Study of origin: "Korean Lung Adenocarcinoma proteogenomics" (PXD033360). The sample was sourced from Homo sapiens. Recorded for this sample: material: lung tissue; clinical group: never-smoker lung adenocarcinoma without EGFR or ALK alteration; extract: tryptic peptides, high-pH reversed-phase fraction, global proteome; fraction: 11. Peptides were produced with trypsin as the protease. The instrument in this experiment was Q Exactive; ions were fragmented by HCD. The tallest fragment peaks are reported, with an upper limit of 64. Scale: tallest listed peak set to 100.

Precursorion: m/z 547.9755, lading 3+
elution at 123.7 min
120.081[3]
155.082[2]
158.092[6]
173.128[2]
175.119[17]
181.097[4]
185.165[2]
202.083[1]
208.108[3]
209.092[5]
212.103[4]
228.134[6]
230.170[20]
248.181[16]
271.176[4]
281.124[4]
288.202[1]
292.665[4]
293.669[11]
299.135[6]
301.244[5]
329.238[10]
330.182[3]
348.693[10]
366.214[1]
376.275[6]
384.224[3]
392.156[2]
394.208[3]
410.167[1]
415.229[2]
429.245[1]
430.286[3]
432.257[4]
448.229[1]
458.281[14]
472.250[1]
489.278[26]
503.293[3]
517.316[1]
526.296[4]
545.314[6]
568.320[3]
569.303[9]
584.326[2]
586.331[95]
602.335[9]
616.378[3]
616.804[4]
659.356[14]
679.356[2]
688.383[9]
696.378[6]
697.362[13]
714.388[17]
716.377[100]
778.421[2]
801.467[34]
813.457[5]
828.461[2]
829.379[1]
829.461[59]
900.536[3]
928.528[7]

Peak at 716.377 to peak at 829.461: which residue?
The match is leucine or isoleucine (L/I): gap 113.084, residue mass 113.084.

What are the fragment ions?
| m/z | ion |
|---|---|
| 175.119 | y1 |
| 288.202 | y2 |
| 432.257 | y4 |
| 489.278 | y5 |
| 586.331 | y6 |
| 293.669 | y6^2 |
| 714.388 | y7 |
| 813.457 | y8 |
| 329.238 | b1 |
| 458.281 | b2 |
| 545.314 | b3 |
| 602.335 | b4 |
| 659.356 | b5 |
| 716.377 | b6 |
| 829.461 | b7 |
| 928.528 | b8 |
| 158.092 | y1-17 |
| 271.176 | y2-17 |
| 415.229 | y4-17 |
| 472.250 | y5-17 |
| 568.320 | y6-18 |
| 569.303 | y6-17 |
| 696.378 | y7-18 |
| 697.362 | y7-17 |
| 348.693 | y7-18^2 |
| 584.326 | b4-18 |
| 301.244 | a1 |
| 430.286 | a2 |
| 517.316 | a3 |
| 688.383 | a6 |
| 801.467 | a7 |
| 900.536 | a8 |
| 155.082 | int(PG) |
| 202.083 | int(SGG) |
| 212.103 | int(PGG) |
| 228.134 | int(VQ) |
| 299.135 | int(PGGS) |
| 230.170 | whole tag |

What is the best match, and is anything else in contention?
* (tmt)-VESGGGLVQPGGSLR, 0.99

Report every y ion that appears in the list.
y1, y2, y4, y5, y6, y7 and y8.

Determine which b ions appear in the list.
b1, b2, b3, b4, b5, b6, b7 and b8.

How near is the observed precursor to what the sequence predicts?
The theoretical m/z is 547.9756, which gives an error of -0.1 ppm.

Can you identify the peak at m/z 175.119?
For m/z 175.119, the assignment is y1: the last residue (R), charge 1+.